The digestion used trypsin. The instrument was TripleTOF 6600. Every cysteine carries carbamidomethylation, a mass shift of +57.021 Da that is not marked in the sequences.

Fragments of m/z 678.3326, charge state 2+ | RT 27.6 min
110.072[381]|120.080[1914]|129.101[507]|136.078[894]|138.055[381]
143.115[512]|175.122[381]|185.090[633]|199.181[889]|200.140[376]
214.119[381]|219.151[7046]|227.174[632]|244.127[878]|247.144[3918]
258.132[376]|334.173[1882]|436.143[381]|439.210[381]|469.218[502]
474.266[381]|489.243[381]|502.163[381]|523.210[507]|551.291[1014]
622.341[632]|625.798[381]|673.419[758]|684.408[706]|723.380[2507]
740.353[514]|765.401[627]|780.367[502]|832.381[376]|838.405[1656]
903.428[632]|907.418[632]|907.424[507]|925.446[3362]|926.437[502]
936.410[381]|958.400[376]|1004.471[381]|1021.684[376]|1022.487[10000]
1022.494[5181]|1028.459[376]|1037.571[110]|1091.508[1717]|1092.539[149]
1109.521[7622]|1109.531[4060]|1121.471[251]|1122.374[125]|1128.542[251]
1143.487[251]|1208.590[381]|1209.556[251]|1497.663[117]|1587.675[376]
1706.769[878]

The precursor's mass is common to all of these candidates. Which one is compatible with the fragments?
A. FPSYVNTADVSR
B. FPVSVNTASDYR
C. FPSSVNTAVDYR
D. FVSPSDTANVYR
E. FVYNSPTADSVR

FVSPSDTANVYR, candidate D. For the b and y ions, the match counts are 1 for A, 2 for B, 2 for C, 10 for D and 3 for E.

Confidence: near certain, 99%
Interpreted peaks: {"1022.487": "y9", "1109.521": "y10", "219.151": "a2", "247.144": "b2", "925.446": "y8", "723.380": "y6", "120.080": "imm F", "334.173": "b3", "1091.508": "y10-H2O", "838.405": "y7", "551.291": "y4", "136.078": "imm Y", "622.341": "y5", "907.424": "y8-H2O", "214.119": "int(NV)", "1004.471": "y9-H2O", "1208.590": "y11"}